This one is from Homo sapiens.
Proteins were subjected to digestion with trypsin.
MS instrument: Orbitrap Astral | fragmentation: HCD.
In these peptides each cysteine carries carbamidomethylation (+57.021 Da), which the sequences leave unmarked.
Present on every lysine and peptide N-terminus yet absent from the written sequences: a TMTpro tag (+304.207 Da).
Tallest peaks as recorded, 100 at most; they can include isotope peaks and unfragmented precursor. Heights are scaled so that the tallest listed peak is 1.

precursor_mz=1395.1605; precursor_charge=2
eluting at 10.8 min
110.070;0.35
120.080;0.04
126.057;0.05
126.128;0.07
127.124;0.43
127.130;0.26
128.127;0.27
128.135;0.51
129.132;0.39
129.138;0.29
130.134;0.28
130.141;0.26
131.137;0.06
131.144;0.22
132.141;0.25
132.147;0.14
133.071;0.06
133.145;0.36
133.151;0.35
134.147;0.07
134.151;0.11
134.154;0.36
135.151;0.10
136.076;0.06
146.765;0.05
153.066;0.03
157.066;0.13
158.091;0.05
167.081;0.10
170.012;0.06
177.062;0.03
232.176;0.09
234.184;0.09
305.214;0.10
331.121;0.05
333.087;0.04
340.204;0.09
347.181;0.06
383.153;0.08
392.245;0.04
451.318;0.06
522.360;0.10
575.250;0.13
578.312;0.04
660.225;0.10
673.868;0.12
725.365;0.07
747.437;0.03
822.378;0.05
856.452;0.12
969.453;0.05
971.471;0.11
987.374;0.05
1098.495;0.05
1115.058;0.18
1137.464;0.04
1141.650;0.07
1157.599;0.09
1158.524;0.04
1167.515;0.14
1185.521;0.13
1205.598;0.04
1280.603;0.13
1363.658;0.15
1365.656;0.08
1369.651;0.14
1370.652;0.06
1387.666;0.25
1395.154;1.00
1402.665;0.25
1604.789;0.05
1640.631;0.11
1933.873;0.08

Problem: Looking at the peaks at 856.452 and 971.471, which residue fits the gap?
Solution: The gap comes to 115.019. The residue that fits is aspartate (D), residue mass 115.027.

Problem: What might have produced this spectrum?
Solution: SGEEDFESLASQFSDCSSAK - very high

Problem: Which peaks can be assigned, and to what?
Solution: 451.318 y1 +K | 522.360 y2 +A | 856.452 y5 +CSS | 971.471 y6 +D | 1205.598 y8 +FS | 1604.789 y12 | 392.245 b1 +S | 578.312 b3 +GE | 822.378 b5 +ED | 969.453 b6 +F | 1098.495 b7 +E | 1185.521 b8 +S | 1369.651 b10 +LA | 1933.873 b15 | 1402.665 y10-H2O | 1167.515 b8-H2O | 1280.603 b9-H2O | 1395.154 precursor^2 | 120.080 immonium F | 305.214 cleaved tag | 126.128 reporter | 127.124 reporter | 127.130 reporter | 128.127 reporter | 128.135 reporter | 129.132 reporter | 129.138 reporter | 130.134 reporter | 130.141 reporter | 131.137 reporter | 131.144 reporter | 132.141 reporter | 132.147 reporter | 133.145 reporter | 133.151 reporter | 134.147 reporter | 134.151 reporter | 134.154 reporter | 135.151 reporter | 1370.652 b10 iso1

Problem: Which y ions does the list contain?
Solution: y1, y2, y5, y6, y8 and y12.

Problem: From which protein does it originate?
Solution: Peptidyl-prolyl cis-trans isomerase NIMA-interacting 1 (PIN1, Q13526), residues 98 to 117.

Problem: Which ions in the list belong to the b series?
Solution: b1, b3, b5, b6, b7, b8, b10 and b15.

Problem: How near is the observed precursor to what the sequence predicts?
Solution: Against the calculated m/z of 1395.1570, the error is +2.5 ppm.